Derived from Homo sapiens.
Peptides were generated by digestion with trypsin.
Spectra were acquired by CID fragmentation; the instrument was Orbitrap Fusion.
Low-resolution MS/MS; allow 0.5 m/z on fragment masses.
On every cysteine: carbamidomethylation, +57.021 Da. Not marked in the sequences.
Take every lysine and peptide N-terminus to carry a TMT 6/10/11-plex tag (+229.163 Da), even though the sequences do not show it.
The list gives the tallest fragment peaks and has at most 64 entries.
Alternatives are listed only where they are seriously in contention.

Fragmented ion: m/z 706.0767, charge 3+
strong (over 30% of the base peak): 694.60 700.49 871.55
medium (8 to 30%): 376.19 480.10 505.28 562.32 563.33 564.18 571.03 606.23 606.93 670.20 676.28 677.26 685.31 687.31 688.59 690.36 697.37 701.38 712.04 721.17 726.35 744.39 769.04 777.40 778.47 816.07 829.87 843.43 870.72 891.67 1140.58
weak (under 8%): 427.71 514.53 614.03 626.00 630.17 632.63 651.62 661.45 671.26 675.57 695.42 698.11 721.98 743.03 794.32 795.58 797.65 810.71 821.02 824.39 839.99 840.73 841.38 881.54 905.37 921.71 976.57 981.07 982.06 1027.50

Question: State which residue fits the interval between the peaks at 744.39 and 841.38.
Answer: The interval measures 96.99 and matches proline (P), residue mass 97.05.

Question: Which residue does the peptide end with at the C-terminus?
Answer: Lysine, written K.

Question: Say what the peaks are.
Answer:
y1 376.19
b8-H2O²⁺ 505.28
y2 562.32
y2 13C 563.33
b9²⁺ 571.03
b10²⁺ 606.23
b11-H2O²⁺ 661.45
b11²⁺ 670.20
y3 676.28
y10²⁺ 687.31
b12-H2O²⁺ 712.04
b5-H2O 726.35
b5 744.39
b13-H2O²⁺ 769.04
y4 777.40
b6-NH3 824.39
b6 841.38
y5 905.37
y6 976.57
b8 1027.50
b9 1140.58

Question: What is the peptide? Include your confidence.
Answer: LSNLSPSVIAQTNWK (confidence 99%)

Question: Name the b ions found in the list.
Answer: b5, b6, b8, b9, b10 and b11.

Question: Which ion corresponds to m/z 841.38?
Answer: m/z 841.38: b6, the first 6 residues (LSNLSP), charge 1+.

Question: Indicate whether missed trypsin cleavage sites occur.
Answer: No missed cleavages.

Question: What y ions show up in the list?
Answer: y1, y2, y3, y4, y5, y6 and y10.